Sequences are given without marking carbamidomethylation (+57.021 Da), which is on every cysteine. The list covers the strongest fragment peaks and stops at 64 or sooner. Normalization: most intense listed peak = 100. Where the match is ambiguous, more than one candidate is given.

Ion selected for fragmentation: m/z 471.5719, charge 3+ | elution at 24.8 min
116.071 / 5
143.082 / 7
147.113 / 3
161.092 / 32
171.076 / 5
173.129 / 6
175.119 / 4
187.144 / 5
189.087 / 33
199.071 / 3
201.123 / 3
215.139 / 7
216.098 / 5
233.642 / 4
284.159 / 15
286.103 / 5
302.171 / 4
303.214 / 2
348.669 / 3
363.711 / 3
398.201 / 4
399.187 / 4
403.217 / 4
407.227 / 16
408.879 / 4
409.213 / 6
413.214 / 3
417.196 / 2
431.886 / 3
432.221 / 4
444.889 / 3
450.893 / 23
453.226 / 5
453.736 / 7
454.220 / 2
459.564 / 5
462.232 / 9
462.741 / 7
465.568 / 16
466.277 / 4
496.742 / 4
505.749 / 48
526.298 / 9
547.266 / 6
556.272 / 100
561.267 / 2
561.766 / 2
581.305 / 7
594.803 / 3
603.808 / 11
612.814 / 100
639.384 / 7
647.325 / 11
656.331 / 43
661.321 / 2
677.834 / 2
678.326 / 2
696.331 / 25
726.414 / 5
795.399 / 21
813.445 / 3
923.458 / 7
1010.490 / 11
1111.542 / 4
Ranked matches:
* TSLTSQVDDYKR (99%)
Modifications: none
Elemental formula: C59H97N17O23
Calculated monoisotopic mass: 1411.6943 Da
Precursor error: -0.3 ppm
Intensity explained: 80%
Bond coverage: 11 of 11
Assigned peaks:
116.071 / 5 unknown
143.082 / 7 unknown
147.113 / 3 unknown
161.092 / 32 a2
171.076 / 5 b2-18
173.129 / 6 internal SL-28
175.119 / 4 y1
187.144 / 5 internal LT-28
189.087 / 33 b2
199.071 / 3 unknown
201.123 / 3 internal SL
215.139 / 7 internal LT
216.098 / 5 internal SQ
233.642 / 4 y3^2
284.159 / 15 b3-18
286.103 / 5 unknown
302.171 / 4 b3
303.214 / 2 y2
348.669 / 3 y5^2
363.711 / 3 unknown
398.201 / 4 y6^2
399.187 / 4 unknown
403.217 / 4 b4
407.227 / 16 unknown
408.879 / 4 y10^3
409.213 / 6 y10^3 iso1
413.214 / 3 unknown
417.196 / 2 unknown
431.886 / 3 unknown
432.221 / 4 unknown
444.889 / 3 unknown
450.893 / 23 unknown
453.226 / 5 y7-18^2
453.736 / 7 unknown
454.220 / 2 unknown
459.564 / 5 unknown
462.232 / 9 y7^2
462.741 / 7 unknown
465.568 / 16 precursor-18^3
466.277 / 4 y3
496.742 / 4 y8-18^2
505.749 / 48 y8^2
526.298 / 9 unknown
547.266 / 6 y9-18^2
556.272 / 100 y9^2
561.267 / 2 unknown
561.766 / 2 unknown
581.305 / 7 y4
594.803 / 3 unknown
603.808 / 11 y10-18^2
612.814 / 100 y10^2
639.384 / 7 unknown
647.325 / 11 y11-18^2
656.331 / 43 y11^2
661.321 / 2 unknown
677.834 / 2 unknown
678.326 / 2 y5-18
696.331 / 25 y5
726.414 / 5 unknown
795.399 / 21 y6
813.445 / 3 unknown
923.458 / 7 y7
1010.490 / 11 y8
1111.542 / 4 y9

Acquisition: The sample: run type: standard. The data were collected using HCD fragmentation. The sample consists of synthetic peptides.